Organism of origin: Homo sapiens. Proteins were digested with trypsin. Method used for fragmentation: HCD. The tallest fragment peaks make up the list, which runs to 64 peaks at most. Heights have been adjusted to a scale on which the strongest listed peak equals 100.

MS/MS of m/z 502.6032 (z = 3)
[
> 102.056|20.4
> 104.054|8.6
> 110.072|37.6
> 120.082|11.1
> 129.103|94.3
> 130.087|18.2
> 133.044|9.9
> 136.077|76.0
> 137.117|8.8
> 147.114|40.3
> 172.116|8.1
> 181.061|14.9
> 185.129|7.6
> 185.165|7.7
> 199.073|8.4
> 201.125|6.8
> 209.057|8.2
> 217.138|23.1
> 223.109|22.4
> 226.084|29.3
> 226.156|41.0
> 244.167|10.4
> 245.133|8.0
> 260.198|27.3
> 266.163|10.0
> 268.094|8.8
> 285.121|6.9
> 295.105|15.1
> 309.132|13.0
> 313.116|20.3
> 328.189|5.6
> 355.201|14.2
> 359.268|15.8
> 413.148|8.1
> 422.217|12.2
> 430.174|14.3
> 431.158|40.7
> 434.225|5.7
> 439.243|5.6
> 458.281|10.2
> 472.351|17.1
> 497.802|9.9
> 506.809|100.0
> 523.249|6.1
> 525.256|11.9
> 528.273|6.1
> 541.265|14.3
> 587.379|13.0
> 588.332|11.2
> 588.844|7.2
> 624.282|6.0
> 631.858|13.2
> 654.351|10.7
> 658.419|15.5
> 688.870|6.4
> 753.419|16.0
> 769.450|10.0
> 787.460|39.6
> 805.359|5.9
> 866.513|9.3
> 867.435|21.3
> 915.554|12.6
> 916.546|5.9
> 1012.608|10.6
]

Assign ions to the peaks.
147.114 → y(1)+
260.198 → y(2)+
359.268 → y(3)+
472.351 → y(4)+
587.379 → y(5)+
658.419 → y(6)+
787.460 → y(7)+
915.554 → y(8)+
458.281 → y(8)++
1012.608 → y(9)+
506.809 → y(9)++
631.858 → y(11)++
688.870 → y(12)++
129.103 → y(1)-H2O+
130.087 → y(1)-NH3+
769.450 → y(7)-H2O+
497.802 → y(9)-H2O++
226.084 → b(2)-H2O+
313.116 → b(3)-H2O+
102.056 → a(1)+
226.156 → PK internal
328.189 → DIV internal
355.201 → PKE internal
541.265 → PKEAD internal
654.351 → PKEADI internal
136.077 → Imm-Y

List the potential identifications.
* ENSYPKEADIVIK	secure, 99%

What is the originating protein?
RNA polymerase II-associated protein 3 (RPAP3, Q9H6T3), residues 252 to 264.

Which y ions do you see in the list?
y1, y2, y3, y4, y5, y6, y7, y8, y9, y11 and y12.